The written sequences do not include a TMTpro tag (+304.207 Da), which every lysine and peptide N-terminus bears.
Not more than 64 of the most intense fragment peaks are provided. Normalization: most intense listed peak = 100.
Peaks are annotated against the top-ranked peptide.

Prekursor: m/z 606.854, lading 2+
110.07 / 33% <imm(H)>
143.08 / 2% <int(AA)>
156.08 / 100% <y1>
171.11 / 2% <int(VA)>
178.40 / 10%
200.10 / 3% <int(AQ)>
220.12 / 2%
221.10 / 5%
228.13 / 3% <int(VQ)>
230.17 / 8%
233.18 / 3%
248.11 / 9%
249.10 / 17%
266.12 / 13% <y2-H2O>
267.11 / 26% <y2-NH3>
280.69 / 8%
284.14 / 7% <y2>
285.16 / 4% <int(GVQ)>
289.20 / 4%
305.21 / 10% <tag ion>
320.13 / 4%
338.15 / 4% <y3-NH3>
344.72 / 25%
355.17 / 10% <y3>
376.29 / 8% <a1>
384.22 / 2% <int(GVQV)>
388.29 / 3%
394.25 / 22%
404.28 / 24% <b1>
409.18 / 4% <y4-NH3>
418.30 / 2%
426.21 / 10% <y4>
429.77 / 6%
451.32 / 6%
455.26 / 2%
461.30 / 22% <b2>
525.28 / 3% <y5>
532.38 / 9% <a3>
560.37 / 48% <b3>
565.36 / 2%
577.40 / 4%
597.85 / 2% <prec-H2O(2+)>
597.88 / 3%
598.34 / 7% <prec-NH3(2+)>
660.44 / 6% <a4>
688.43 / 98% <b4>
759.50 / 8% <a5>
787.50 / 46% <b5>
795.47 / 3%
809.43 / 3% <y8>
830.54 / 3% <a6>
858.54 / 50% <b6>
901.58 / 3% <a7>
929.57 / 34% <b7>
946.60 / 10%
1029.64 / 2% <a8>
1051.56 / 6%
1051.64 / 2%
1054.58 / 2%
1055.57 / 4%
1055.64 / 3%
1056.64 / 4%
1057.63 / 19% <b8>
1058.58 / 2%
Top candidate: VGVQVAAQH (0.99)
Modified residues: only the fixed ones | Chemical formula: C47[13C]7H90N14[15N]2O15 | Calculated monoisotopic mass: 1211.6947 Da | Bond coverage: 8 of 8 | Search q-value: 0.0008 | Protein: Nascent polypeptide-associated complex subunit beta-1 (EGD1, Q02642) | Protein's organism: Saccharomyces cerevisiae | Order not shown by the fragments: none

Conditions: Sample from Saccharomyces cerevisiae. Experimental condition: strain: W303; material: cells; genotype: wild type; medium: YEPD (yeast extract, peptone, glucose); method: TMT isobaric labelling. Cleaved with trypsin. The spectra were recorded with HCD fragmentation.